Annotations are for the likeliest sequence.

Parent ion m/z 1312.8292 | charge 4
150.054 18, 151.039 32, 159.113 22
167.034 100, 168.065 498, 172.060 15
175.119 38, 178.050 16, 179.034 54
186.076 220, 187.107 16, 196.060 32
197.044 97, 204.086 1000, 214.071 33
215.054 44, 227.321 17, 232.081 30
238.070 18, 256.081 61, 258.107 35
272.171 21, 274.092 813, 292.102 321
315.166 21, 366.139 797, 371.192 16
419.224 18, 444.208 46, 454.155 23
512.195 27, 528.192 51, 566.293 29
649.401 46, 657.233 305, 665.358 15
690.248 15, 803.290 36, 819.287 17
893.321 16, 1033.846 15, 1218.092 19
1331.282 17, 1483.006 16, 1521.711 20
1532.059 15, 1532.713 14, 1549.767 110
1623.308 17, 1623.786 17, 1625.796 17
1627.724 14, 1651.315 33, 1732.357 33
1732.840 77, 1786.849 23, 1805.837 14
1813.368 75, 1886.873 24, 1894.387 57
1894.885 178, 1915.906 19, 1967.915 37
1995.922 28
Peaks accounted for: 175.119: y1; 649.401: y5; 187.107: b2; 315.166: b3; 444.208: b4; 159.113: a2; 168.065: HexNAc-2H2O oxonium; 186.076: HexNAc-H2O oxonium; 204.086: HexNAc oxonium; 274.092: NeuAc-H2O oxonium; 292.102: NeuAc oxonium; 366.139: HexHexNAc oxonium; 512.195: HexHexNAcFuc oxonium; 528.192: Hex2HexNAc oxonium; 657.233: HexHexNAcNeuAc oxonium; 1549.767: Y1^2; 1651.315: Y2^2; 1813.368: Y4^2; 1894.387: Y5^2; 258.107: internal-QE; 371.192: internal-QEI; 1894.885: Y5^2 iso1
Peptide: SVQEIQATFFYFTPN[+2350.8304]KTEDTIFLR at M+2
Confidence: highly likely, 90%
Modifications: an N-glycan of composition HexNAc4Hex5Fuc1NeuAc2 on N15; Theoretical neutral mass: 5245.2794 Da; Share of listed intensity explained: 80%; Observed mass: 5247.288 Da (M+2 peak)

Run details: Sample details: material: plasma. The digesting enzyme was trypsin. Fragmentation was carried out by HCD.